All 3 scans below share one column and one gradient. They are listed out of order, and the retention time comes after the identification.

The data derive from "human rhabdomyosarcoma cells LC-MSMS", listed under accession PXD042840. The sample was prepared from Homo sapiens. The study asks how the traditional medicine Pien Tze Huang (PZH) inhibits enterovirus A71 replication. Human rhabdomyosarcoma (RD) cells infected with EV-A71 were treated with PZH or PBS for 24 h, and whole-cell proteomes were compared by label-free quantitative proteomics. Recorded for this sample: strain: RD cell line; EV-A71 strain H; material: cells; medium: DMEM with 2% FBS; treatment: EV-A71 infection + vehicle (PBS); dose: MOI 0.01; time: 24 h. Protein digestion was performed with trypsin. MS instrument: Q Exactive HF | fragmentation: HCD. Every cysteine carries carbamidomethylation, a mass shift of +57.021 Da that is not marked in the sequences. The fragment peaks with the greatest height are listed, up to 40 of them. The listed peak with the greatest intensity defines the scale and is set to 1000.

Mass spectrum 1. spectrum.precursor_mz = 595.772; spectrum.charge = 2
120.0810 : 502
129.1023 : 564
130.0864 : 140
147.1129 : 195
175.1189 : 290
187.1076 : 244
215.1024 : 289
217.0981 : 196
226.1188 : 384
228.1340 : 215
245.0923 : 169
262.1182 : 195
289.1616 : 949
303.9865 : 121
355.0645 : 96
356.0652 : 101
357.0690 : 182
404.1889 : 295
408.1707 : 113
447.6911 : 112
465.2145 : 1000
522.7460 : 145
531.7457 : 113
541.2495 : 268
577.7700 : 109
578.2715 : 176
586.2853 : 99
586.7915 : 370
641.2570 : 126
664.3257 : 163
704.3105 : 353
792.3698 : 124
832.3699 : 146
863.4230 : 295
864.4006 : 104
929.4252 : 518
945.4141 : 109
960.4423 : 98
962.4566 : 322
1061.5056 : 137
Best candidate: FNPQYHN(+0.98)NR, 98%
Fragment matches:
175.1189	y1 +R
289.1616	y2 +N
404.1889	y3 +N(+0.98)
541.2495	y4 +H
704.3105	y5 +Y
832.3699	y6 +Q
929.4252	y7 +P
465.2145	y7^2
262.1182	b2 +FN
408.1707	y6-NH3^2
245.0923	b2-NH3
226.1188	int(PQ)
120.0810	imm F
Retention time: 15.3 min

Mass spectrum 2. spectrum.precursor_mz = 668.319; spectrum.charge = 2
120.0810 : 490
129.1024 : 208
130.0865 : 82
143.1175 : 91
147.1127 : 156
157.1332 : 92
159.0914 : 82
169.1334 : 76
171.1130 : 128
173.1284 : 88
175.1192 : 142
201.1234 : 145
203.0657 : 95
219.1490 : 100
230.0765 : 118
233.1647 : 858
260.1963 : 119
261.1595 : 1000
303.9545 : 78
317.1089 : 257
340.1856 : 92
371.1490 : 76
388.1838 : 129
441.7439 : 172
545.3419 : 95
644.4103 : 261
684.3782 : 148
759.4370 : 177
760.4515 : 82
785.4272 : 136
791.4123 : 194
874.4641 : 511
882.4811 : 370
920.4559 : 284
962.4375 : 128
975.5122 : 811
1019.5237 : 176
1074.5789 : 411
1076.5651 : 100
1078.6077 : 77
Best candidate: SN(+0.98)NVEMDWVLK, 98%
Fragment matches:
147.1127	y1 +K
260.1963	y2 +L
545.3419	y4 +WV
791.4123	y6 +MD
920.4559	y7 +E
1019.5237	y8 +V
203.0657	b2 +SN(+0.98)
317.1089	b3 +N
129.1024	y1-H2O
130.0865	y1-NH3
159.0914	imm W
Retention time: 56.9 min

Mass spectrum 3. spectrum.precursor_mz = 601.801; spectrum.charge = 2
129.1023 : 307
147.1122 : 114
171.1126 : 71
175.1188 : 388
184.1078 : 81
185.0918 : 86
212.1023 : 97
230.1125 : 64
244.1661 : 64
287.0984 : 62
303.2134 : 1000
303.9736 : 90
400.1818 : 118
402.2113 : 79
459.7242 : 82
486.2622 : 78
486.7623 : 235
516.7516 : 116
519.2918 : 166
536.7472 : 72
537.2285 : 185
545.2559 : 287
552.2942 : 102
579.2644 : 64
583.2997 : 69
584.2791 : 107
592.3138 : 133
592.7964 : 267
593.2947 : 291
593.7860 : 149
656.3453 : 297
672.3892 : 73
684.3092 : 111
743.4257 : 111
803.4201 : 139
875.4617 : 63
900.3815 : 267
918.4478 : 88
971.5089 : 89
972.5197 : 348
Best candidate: LGNDFHTN(+0.98)KR, 99%
Fragment matches:
175.1188	y1 +R
303.2134	y2 +K
519.2918	y4 +TN(+0.98)
656.3453	y5 +H
803.4201	y6 +F
402.2113	y6^2
918.4478	y7 +D
459.7242	y7^2
545.2559	y9^2 +GN
171.1126	b2 +LG
400.1818	b4 +ND
684.3092	b6 +FH
900.3815	b8 +TN(+0.98)
536.7472	y9-NH3^2
592.7964	parent-H2O^2
287.0984	int(GND)
593.2947	parent-H2O^2+i
Retention time: 13.9 min